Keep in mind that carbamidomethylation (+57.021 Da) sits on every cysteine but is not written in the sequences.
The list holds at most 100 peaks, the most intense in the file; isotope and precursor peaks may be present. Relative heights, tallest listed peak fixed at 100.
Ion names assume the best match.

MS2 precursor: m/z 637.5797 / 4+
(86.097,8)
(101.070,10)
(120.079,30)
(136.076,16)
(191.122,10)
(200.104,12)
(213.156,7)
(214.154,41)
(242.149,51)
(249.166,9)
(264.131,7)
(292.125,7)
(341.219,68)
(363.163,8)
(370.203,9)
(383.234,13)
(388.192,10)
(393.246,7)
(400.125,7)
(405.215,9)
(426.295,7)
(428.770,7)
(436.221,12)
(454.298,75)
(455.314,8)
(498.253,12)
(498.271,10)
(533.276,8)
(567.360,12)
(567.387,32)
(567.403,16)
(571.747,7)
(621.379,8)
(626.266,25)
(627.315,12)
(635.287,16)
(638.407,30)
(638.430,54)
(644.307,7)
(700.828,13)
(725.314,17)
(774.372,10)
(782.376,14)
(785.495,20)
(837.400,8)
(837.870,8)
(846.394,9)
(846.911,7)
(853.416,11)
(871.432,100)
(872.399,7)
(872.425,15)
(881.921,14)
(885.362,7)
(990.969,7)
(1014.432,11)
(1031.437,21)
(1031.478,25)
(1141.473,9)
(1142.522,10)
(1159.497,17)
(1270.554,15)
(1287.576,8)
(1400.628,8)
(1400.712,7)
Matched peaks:
| m/z | ion |
|---|---|
| 774.372 | y6 |
| 242.149 | b2 |
| 341.219 | b3 |
| 871.432 | b8 |
| 853.416 | b8-H2O |
| 214.154 | a2 |
| 86.097 | immonium L/I |
| 101.070 | immonium Q |
| 120.079 | immonium F |
| 136.076 | immonium Y |
Ranked matches:
  LQVWDTAGQERFKTITTAYYR - 60%
Observed mass: 2546.290 Da

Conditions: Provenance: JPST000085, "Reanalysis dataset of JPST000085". The biological material was derived from Homo sapiens. Sample details: strain: 585A1 induced pluripotent stem cell line; material: cells. Digestion was done with trypsin. Mass spectrometer used: TripleTOF 5600.